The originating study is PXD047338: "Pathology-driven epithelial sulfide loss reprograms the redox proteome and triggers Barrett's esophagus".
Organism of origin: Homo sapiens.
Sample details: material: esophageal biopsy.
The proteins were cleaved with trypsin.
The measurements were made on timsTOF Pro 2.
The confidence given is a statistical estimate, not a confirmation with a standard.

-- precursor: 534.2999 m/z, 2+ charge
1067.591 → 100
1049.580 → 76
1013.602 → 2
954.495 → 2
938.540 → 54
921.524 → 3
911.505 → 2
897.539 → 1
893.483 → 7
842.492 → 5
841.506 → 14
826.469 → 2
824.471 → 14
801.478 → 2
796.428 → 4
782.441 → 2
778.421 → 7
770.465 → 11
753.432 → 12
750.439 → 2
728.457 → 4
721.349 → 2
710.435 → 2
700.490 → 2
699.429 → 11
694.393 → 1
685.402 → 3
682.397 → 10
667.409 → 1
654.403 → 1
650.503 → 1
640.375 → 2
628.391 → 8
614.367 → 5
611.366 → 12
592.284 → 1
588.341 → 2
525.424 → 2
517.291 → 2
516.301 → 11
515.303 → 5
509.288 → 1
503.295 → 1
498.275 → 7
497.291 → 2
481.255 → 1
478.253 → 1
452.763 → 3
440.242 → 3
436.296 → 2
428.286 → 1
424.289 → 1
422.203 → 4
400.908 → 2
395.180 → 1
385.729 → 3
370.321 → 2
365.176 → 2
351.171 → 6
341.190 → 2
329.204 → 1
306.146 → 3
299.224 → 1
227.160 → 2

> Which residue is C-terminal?
R = arginine.

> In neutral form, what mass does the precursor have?
Take the m/z, subtract 1.00728, multiply what remains by 2, and you get 1066.585 Da.

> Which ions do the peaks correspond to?
m/z 515.303: y4
m/z 628.391: y5 +I
m/z 699.429: y6 +A
m/z 770.465: y7 +A
m/z 385.729: y7++
m/z 841.506: y8 +A
m/z 938.540: y9 +P
m/z 796.428: b8
m/z 893.483: b9 +P
m/z 497.291: y4-H2O
m/z 498.275: y4-NH3
m/z 611.366: y5-NH3
m/z 682.397: y6-NH3
m/z 753.432: y7-NH3
m/z 824.471: y8-NH3
m/z 921.524: y9-NH3
m/z 351.171: b4-H2O
m/z 422.203: b5-H2O
m/z 778.421: b8-H2O
m/z 1067.591: parent
m/z 341.190: int(SRP)

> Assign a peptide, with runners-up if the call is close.
EPAAAISRPR, probability 0.99

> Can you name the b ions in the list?
b8 and b9.

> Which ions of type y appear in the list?
y4, y5, y6, y7, y8 and y9.

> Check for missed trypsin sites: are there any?
Missed cleavages: none.